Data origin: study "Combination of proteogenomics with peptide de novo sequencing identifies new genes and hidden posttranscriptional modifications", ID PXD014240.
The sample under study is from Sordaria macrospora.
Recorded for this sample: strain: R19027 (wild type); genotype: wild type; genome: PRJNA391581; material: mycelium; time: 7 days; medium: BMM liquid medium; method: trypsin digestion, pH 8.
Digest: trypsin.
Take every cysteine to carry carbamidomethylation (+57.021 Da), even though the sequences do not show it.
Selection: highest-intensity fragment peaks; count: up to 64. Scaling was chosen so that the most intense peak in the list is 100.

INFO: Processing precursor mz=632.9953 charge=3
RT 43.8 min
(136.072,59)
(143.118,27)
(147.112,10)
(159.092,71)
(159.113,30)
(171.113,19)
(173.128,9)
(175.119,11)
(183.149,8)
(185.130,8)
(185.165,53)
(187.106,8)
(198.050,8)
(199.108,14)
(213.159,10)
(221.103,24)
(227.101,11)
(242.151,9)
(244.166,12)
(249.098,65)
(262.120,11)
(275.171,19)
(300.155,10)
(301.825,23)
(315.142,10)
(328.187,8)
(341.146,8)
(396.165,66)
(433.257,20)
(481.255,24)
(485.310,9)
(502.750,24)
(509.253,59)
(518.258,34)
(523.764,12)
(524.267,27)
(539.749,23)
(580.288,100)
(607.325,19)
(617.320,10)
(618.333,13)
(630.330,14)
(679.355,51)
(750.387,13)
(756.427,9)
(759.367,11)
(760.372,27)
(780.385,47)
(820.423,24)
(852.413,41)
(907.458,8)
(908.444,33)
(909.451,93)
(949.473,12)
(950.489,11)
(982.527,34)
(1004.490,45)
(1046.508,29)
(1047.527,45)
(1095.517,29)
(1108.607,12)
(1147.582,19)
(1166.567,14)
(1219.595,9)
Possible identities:
#1 [-17.0265]-QHFLAVATPENVANM[+15.9949]KK - 99%
Precursor error: +4.1 ppm | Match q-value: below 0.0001 | Protein match: Uncharacterized protein (SMACR_08024, A0A8S8ZP61) | Taxon: Sordaria macrospora | Precursor neutral mass: 1895.964 Da
Peak annotations:
(136.072,59) <none>
(143.118,27) <none>
(147.112,10) <y1>
(159.092,71) <none>
(159.113,30) <none>
(171.113,19) <none>
(173.128,9) <none>
(175.119,11) <none>
(183.149,8) <none>
(185.130,8) <none>
(185.165,53) <none>
(187.106,8) <none>
(198.050,8) <none>
(199.108,14) <none>
(213.159,10) <none>
(221.103,24) <a2>
(227.101,11) <none>
(242.151,9) <int(AVA)>
(244.166,12) <none>
(249.098,65) <b2>
(262.120,11) <none>
(275.171,19) <none>
(300.155,10) <none>
(301.825,23) <none>
(315.142,10) <none>
(328.187,8) <none>
(341.146,8) <int(PEN)>
(396.165,66) <b3>
(433.257,20) <none>
(481.255,24) <a4>
(485.310,9) <none>
(502.750,24) <none>
(509.253,59) <b4>
(518.258,34) <none>
(523.764,12) <y9 2+>
(524.267,27) <none>
(539.749,23) <none>
(580.288,100) <b5>
(607.325,19) <y5>
(617.320,10) <none>
(618.333,13) <none>
(630.330,14) <none>
(679.355,51) <b6>
(750.387,13) <b7>
(756.427,9) <none>
(759.367,11) <none>
(760.372,27) <none>
(780.385,47) <none>
(820.423,24) <y7>
(852.413,41) <none>
(907.458,8) <none>
(908.444,33) <none>
(909.451,93) <none>
(949.473,12) <y8>
(950.489,11) <none>
(982.527,34) <y9-CH4SO>
(1004.490,45) <none>
(1046.508,29) <none>
(1047.527,45) <none>
(1095.517,29) <none>
(1108.607,12) <none>
(1147.582,19) <y10>
(1166.567,14) <none>
(1219.595,9) <none>